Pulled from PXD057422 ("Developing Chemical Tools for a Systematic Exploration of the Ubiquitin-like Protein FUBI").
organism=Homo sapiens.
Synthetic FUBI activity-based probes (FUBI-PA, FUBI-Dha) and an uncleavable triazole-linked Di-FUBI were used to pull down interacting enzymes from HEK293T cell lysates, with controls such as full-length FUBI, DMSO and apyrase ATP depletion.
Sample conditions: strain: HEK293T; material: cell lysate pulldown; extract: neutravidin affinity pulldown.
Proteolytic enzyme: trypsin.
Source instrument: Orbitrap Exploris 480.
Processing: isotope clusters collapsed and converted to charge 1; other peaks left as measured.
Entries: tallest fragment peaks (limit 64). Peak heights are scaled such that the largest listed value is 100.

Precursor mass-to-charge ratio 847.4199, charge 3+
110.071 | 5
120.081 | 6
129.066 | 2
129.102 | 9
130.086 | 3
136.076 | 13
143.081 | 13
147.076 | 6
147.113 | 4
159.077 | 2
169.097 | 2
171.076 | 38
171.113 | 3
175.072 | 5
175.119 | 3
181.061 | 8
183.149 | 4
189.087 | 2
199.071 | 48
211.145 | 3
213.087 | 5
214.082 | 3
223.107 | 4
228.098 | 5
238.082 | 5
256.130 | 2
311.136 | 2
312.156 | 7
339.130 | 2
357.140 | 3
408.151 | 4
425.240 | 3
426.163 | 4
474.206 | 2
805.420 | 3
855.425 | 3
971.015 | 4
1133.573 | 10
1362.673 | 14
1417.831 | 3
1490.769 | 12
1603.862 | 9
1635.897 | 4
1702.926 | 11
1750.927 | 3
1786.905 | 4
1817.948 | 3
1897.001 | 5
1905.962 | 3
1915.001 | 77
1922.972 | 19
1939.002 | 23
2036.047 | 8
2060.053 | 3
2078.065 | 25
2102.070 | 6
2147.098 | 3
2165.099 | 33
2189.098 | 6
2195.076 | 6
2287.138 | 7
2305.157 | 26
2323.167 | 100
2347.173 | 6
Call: GLGGLEGTHQALDLLAGGM[Oxidation]MPEEVK selected as M+1 0.20; or QSPGHQDSDSDLSPPRNRPRHR selected as M+1 0.20; or GLGGLEGTHQALDLLAGGMM[Oxidation]PEEVK selected as M+1 0.20; or something unlisted 0.40
Interpreted peaks, taking the likeliest candidate:
y1 +K 147.11
b2 +GL 171.11
b14 1362.67
b17 +LAG 1603.86
b20 +GM[Oxidation]M 1939.00
b21 +P 2036.05
b22 +E 2165.10
y1-18 129.10
y1-17 130.09
y20-64 2078.07
y23-64 2305.16
b22-18 2147.10
immonium H 110.07